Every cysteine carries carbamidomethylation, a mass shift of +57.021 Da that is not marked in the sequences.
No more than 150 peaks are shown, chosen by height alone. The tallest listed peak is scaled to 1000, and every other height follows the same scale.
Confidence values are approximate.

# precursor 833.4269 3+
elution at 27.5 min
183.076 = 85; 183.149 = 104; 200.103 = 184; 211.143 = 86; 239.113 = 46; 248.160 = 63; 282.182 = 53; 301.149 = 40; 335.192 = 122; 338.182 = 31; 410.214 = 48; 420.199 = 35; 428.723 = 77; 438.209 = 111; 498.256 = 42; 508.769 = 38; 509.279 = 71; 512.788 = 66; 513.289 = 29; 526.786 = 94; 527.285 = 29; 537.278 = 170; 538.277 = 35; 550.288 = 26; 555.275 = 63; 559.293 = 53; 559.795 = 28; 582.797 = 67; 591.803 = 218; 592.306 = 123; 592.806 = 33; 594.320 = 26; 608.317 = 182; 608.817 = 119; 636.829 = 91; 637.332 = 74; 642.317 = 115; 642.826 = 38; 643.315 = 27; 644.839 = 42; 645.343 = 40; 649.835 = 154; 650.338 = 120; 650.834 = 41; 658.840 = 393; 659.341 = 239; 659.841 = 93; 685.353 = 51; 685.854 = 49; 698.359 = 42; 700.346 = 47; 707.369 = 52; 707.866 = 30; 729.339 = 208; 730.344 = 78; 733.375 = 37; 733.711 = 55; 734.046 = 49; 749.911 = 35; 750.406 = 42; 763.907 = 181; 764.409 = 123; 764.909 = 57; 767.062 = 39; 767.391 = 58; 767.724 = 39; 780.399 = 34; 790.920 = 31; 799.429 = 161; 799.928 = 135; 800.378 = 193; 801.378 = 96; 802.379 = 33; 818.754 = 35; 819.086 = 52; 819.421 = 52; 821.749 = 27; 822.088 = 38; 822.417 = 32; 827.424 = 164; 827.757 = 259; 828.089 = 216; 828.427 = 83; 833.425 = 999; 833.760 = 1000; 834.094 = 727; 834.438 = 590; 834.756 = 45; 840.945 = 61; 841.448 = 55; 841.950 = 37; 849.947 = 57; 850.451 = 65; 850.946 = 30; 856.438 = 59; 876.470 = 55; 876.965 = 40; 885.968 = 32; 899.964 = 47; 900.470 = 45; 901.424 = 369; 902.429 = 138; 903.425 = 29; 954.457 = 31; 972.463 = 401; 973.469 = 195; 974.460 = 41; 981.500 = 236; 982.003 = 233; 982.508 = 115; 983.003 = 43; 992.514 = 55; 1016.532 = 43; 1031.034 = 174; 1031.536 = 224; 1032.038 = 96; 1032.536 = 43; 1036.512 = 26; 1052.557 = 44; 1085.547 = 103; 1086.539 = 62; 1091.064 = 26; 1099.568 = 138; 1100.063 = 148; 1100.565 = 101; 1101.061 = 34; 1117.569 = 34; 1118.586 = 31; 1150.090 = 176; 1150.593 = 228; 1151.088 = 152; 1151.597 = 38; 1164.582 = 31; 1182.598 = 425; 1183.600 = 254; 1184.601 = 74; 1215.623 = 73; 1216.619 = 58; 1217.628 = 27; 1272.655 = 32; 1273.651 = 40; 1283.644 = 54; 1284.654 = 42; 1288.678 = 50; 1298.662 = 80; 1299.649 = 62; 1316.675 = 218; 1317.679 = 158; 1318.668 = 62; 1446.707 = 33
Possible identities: {"AQTHVYRPVYTPLATASSGYSTK": 0.99}
Modifications: none
Calculated monoisotopic mass: 2497.2601 Da
Precursor mass error: -0.5 ppm
Intensity explained: 86%
Backbone bonds with an ion: 18 of 22
Observed mass: 2497.259 Da
Residues whose order the peaks leave open: A1-Q2, P8-V9, T22-K23
Annotation:
mz,ion
183.08,b2-NH3
183.15,int. PL-CO
200.10,b2
211.14,int. PL
239.11,int. TH
248.16,y2
282.18,int. PLA
301.15,b3
335.19,y3
338.18,int. THV
410.21,a4
420.20,b4-H2O
428.72,b7 2+
438.21,b4
498.26,y4
509.28,a5
526.79,b9 2+
527.29,b9 2+ 13C
537.28,b5
538.28,b5 13C
555.28,y5
582.80,y12-H2O 2+
591.80,y12 2+
592.31,y12 2+ 13C
592.81,y12 2+ 13C2
608.32,b10 2+
608.82,b10 2+ 13C
649.84,b11-H2O 2+
650.34,b11-H2O 2+ 13C
650.83,b11-H2O 2+ 13C2
658.84,b11 2+
659.34,b11 2+ 13C
659.84,b11 2+ 13C2
698.36,b12-H2O 2+
700.35,b6
707.37,b12 2+
707.87,b12 2+ 13C
729.34,y7
730.34,y7 13C
733.38,y20 3+
733.71,y20 3+ 13C
734.05,y20 3+ 13C2
763.91,b13 2+
764.41,b13 2+ 13C
764.91,b13 2+ 13C2
767.06,y21 3+
767.39,y21 3+ 13C
767.72,y21 3+ 13C2
790.92,b14-NH3 2+
799.43,b14 2+
799.93,b14 2+ 13C
800.38,y8
801.38,y8 13C
802.38,y8 13C2
827.42,parent-H2O 3+
827.76,parent-H2O 3+ 13C
828.09,parent-H2O 3+ 13C2
828.43,parent-H2O 3+ 13C3
833.43,parent 3+
833.76,parent 3+ 13C
834.09,parent 3+ 13C2
840.95,b15-H2O 2+
841.45,b15-H2O 2+ 13C
841.95,b15-H2O 2+ 13C2
849.95,b15 2+
850.45,b15 2+ 13C
850.95,b15 2+ 13C2
856.44,b7
876.47,b16-H2O 2+
876.97,b16-H2O 2+ 13C
899.96,y17 2+
900.47,y17 2+ 13C
901.42,y9
902.43,y9 13C
903.43,y9 13C2
954.46,y10-H2O
972.46,y10
973.47,y10 13C
981.50,y18 2+
982.00,y18 2+ 13C
982.51,y18 2+ 13C2
983.00,y18 2+ 13C3
1031.03,y19 2+
1031.54,y19 2+ 13C
1032.04,y19 2+ 13C2
1032.54,y19 2+ 13C3
1052.56,b9
1085.55,y11
1099.57,y20 2+
1100.06,y20 2+ 13C
1100.57,y20 2+ 13C2
1101.06,y20 2+ 13C3
1150.09,y21 2+
1150.59,y21 2+ 13C
1151.09,y21 2+ 13C2
1151.60,y21 2+ 13C3
1164.58,y12-H2O
1182.60,y12
1183.60,y12 13C
1184.60,y12 13C2
1215.62,b10
1216.62,b10 13C
1217.63,b10 13C2
1283.64,y13
1284.65,y13 13C
1288.68,a11
1298.66,b11-H2O
1299.65,b11-NH3
1316.68,b11
1317.68,b11 13C
1446.71,y14

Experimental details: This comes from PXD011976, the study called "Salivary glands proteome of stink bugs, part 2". Sample: Nezara viridula. Protease used: trypsin. Mass spectrometer: Q Exactive Plus.